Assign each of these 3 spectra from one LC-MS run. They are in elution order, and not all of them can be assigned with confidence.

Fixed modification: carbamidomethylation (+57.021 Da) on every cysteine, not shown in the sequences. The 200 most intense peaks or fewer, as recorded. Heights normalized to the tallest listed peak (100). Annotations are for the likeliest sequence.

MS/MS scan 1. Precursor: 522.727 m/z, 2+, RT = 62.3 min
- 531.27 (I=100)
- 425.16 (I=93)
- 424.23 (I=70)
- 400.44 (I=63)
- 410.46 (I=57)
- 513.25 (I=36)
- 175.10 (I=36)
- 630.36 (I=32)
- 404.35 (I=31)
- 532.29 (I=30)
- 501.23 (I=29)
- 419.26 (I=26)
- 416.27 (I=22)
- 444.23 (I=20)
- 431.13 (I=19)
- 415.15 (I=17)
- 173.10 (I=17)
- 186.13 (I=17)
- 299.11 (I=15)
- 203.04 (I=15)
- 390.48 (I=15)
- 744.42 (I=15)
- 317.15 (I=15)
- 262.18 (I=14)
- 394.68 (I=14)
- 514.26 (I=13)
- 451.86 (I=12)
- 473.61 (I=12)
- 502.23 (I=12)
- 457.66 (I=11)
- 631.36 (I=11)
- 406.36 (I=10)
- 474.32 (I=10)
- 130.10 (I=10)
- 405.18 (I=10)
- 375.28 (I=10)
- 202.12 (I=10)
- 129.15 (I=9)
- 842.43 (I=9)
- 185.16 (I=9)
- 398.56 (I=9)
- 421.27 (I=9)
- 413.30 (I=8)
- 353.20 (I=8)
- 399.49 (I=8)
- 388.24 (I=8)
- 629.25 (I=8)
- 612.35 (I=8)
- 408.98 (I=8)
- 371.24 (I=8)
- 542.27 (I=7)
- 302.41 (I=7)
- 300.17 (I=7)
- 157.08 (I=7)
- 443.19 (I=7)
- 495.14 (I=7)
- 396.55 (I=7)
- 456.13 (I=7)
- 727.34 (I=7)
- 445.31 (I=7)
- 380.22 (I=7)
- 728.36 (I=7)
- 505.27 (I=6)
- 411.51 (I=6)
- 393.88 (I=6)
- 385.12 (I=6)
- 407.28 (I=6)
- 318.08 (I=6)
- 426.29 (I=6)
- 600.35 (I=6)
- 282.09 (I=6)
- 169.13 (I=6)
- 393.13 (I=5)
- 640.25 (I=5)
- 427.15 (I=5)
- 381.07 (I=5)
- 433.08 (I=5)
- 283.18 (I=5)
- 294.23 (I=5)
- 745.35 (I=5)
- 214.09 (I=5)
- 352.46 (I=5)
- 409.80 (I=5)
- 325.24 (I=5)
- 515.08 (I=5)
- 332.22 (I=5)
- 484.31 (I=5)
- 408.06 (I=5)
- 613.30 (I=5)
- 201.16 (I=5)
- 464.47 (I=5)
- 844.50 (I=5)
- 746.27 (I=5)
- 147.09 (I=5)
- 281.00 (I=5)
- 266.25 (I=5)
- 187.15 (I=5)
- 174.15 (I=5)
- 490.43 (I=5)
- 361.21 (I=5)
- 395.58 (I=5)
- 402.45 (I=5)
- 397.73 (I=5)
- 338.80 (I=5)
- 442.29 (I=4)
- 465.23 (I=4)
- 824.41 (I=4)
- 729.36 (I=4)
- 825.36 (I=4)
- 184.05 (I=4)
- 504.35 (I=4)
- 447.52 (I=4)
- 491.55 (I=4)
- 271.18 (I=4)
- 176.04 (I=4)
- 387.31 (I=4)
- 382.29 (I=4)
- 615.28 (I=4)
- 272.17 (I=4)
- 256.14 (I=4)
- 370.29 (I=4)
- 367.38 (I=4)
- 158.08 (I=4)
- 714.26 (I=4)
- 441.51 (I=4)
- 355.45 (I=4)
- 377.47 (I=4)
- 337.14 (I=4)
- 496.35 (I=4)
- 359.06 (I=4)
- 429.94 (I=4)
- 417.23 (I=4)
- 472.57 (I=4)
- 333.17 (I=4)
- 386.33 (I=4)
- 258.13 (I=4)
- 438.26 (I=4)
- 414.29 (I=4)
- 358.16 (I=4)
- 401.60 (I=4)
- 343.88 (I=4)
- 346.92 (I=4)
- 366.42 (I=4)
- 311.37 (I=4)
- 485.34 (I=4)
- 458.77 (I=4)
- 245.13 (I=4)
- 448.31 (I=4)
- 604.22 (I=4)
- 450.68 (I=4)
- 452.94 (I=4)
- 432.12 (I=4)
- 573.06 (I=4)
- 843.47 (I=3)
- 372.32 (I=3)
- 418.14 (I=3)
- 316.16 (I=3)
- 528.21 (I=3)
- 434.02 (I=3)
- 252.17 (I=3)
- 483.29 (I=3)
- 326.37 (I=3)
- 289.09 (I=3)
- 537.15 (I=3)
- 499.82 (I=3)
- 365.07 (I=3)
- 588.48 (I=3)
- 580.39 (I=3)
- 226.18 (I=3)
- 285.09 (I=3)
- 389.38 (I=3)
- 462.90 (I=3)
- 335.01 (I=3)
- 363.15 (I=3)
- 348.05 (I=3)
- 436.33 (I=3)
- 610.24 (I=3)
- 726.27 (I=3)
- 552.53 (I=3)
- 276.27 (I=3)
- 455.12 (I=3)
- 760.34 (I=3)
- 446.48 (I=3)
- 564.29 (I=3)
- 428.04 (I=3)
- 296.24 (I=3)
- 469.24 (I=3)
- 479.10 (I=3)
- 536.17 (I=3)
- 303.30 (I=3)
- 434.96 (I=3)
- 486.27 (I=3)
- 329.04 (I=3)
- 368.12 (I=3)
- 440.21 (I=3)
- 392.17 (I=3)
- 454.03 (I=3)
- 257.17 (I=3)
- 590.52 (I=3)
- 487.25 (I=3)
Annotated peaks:
262.18,y2
375.28,y3
542.27,y4
629.25,y5
842.43,y7
203.04,b2
317.15,b3
444.23,y4-H3PO4
531.27,y5-H3PO4
630.36,y6-H3PO4
744.42,y7-H3PO4
185.16,b2-H2O
299.11,b3-H2O
289.09,a3
175.10,y1 or a2
416.27,b4 or y8-H3PO4 2+
513.25,precursor-H2O 2+
445.31,y4-H3PO4 iso1
532.29,y5-H3PO4 iso1
631.36,y6-H3PO4 iso1
745.35,y7-H3PO4 iso1
843.47,y7 iso1
Proposed sequence: DSNVSS(+79.97)LSR
P(correct): 0.95
Next best: nothing close
Molecular formula: C37H66N13O20P

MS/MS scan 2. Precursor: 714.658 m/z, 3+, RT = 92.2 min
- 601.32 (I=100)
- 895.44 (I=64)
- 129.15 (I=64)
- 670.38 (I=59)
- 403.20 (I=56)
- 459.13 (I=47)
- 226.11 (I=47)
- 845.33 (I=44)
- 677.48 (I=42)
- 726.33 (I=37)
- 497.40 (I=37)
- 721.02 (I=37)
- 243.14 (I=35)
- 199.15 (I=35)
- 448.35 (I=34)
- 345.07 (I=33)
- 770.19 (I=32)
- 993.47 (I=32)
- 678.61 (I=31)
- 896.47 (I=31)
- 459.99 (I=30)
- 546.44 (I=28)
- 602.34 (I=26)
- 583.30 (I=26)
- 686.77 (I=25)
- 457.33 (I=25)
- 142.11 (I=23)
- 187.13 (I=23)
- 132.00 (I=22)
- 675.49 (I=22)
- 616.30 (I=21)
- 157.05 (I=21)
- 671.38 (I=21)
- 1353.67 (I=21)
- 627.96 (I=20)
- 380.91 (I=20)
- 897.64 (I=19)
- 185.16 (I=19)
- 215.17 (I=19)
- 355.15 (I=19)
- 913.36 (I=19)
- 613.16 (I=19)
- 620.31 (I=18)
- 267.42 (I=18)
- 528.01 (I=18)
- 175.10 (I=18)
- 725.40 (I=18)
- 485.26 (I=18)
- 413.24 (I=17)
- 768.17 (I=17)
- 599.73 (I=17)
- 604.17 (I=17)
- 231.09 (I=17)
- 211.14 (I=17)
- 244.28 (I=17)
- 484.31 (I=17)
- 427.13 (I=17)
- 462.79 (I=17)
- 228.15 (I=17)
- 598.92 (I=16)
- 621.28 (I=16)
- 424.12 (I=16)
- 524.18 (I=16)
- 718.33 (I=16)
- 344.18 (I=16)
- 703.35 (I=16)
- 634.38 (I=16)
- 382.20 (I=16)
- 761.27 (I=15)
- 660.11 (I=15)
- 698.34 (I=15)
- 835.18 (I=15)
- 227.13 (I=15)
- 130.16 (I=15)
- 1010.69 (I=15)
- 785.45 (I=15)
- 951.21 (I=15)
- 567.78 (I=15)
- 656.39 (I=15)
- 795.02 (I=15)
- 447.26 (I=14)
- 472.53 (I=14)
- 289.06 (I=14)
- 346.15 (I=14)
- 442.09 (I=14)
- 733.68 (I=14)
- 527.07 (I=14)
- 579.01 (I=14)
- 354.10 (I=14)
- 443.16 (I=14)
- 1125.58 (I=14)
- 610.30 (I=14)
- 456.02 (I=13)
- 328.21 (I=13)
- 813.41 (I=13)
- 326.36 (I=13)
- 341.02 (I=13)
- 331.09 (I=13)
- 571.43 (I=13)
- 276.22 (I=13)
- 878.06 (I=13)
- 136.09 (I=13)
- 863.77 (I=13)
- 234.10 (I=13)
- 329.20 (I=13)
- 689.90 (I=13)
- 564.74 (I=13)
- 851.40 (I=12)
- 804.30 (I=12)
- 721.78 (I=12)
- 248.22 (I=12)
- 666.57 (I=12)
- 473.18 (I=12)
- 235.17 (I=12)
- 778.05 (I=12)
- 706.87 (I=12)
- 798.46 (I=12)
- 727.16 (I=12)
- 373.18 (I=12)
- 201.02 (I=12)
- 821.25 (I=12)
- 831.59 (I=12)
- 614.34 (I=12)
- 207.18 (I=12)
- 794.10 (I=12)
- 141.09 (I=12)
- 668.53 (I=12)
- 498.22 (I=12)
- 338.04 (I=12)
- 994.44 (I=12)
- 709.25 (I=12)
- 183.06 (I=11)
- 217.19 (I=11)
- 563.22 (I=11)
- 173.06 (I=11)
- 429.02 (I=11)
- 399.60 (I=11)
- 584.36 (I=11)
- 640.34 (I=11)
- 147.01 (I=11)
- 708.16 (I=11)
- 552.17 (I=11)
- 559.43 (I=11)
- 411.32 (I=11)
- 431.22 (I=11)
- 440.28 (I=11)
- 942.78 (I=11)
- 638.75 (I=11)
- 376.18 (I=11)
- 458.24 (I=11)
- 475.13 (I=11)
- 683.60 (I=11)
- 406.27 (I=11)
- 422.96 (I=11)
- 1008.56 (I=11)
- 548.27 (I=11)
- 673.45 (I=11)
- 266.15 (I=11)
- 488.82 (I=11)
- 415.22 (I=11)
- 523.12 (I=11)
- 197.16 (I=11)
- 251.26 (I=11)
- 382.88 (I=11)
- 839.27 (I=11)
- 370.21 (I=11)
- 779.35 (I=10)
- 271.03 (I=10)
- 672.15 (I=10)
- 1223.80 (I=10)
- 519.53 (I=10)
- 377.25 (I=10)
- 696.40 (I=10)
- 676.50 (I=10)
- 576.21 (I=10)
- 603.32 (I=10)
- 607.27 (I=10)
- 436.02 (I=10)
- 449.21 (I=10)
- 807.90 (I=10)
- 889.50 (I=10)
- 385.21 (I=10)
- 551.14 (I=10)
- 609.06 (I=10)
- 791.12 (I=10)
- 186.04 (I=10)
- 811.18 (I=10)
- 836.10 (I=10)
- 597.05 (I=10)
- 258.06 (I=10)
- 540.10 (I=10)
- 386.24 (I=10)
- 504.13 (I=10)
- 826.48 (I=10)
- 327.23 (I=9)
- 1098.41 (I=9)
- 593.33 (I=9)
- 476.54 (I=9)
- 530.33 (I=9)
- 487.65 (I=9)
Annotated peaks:
175.10,y1
403.20,y3
504.13,y4
601.32,y5
993.47,y8
497.40,y8 2+
726.33,y12 2+
770.19,y13 2+
215.17,b2
457.33,b4
670.38,y6-H3PO4
798.46,y7-H3PO4
895.44,y8-H3PO4
721.02,y13-H3PO4 2+
602.34,y5 iso1
671.38,y6-H3PO4 iso1
994.44,y8 iso1
Proposed sequence: LTNQFSPMDDPKS(+79.97)PTPMR
P(correct): 0.80
Next best: LTNQFSPMDDPKSPT(+79.97)PMR (confidence 0.20)
These differ only in where the modification sits.

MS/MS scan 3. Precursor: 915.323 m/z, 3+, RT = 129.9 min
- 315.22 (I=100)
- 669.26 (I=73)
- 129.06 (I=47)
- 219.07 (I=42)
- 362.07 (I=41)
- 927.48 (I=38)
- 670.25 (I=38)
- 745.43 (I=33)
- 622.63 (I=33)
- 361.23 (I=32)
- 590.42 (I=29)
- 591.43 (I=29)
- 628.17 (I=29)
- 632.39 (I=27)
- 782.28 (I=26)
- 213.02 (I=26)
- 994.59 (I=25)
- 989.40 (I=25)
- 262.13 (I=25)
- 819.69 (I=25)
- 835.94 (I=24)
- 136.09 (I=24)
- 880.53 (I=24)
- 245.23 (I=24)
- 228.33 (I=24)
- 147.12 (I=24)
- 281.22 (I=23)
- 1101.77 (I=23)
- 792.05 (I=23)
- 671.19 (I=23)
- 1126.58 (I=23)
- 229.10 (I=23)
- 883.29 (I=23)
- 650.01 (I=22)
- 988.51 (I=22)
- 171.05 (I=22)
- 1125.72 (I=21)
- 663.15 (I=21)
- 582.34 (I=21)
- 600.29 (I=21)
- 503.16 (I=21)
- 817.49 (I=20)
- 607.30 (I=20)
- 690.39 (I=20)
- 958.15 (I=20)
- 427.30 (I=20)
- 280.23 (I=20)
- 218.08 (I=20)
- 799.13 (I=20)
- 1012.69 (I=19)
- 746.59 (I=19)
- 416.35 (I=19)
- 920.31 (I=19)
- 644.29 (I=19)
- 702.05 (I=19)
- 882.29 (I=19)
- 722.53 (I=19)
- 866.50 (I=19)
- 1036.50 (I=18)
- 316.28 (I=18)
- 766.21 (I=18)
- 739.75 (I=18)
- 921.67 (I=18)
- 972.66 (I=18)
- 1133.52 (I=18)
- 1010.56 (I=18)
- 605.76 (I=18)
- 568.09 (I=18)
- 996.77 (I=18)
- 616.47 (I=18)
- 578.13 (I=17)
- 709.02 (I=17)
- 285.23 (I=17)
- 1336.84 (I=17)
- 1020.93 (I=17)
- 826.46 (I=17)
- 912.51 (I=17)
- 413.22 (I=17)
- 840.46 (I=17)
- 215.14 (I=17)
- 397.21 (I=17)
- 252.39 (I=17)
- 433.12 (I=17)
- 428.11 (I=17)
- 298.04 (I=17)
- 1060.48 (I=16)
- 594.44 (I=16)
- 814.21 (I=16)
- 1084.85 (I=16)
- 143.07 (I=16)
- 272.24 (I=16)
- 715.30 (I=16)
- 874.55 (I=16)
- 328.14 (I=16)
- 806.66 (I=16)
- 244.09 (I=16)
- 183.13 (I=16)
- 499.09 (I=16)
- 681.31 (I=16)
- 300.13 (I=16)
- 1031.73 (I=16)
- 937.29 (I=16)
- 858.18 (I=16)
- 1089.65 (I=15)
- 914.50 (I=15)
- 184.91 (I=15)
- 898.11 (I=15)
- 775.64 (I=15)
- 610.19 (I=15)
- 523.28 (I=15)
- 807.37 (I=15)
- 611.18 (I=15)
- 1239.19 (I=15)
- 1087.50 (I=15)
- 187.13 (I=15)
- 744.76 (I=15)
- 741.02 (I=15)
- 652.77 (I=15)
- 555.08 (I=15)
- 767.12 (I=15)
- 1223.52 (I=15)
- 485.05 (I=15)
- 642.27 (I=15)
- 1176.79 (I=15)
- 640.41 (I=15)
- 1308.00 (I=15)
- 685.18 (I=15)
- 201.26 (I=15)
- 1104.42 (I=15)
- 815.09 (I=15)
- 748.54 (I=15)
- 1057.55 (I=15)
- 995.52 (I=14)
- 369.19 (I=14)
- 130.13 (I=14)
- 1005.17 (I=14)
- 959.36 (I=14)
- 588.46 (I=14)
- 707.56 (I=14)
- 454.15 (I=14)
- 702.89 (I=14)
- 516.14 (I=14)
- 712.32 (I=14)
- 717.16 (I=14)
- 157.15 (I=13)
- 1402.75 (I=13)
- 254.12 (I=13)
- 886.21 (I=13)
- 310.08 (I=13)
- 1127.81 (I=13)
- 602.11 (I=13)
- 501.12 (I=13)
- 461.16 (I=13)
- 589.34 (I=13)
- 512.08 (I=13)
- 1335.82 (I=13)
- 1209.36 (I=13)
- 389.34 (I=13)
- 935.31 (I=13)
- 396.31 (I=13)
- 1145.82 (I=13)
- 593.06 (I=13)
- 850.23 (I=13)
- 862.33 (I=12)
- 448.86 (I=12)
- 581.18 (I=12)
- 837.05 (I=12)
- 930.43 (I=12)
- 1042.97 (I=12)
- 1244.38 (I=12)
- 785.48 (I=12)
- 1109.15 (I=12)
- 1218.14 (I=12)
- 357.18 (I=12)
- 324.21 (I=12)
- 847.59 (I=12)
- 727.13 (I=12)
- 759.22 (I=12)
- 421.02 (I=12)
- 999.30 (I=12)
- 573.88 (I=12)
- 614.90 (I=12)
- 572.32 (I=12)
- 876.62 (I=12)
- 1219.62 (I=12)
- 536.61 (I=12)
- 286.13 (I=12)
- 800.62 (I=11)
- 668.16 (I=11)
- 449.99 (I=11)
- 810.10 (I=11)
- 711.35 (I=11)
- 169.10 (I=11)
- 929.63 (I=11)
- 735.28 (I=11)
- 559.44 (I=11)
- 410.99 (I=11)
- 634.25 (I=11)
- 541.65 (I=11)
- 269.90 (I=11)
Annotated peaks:
147.12,y1
218.08,y2
315.22,y3
416.35,y4
503.16,y5
632.39,y6
745.43,y7
988.51,y9
958.15,y17 2+
362.07,b3
433.12,b4
663.15,b6
129.06,y1-H2O
219.07,a2
874.55,y8 or y16 2+
746.59,y7 iso1
Proposed sequence: DMDADDS(+79.97)S(+79.97)DDEDGDLNELESTPAK
P(correct): 0.99
Next best: nothing close
Molecular formula: C100H156N26O58P2S

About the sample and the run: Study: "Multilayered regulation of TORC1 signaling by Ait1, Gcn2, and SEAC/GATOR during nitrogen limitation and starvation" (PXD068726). The sample was obtained from Saccharomyces cerevisiae. The study examines how the TORC1 regulators Ait1, Gcn2 and SEAC/GATOR tune TORC1 signalling in budding yeast as cells shift from glutamine to proline medium and then to complete nitrogen starvation. Phosphoproteomics, with total protein measured from the enrichment flow-through, is compared across mutant strains and nitrogen conditions. Proteins reduced/alkylated (TCEP, iodoacetamide), digested with LysC then trypsin, C18 desalted, phosphopeptides enriched with Ti(IV)-IMAC (flow-through kept for total protein); label-free LC-MS/MS on Orbitrap Fusion Lumos. The peptides come from proteins digested with trypsin. MS/MS acquired on Orbitrap Fusion Lumos. Fragment m/z values are accurate only to about 0.5.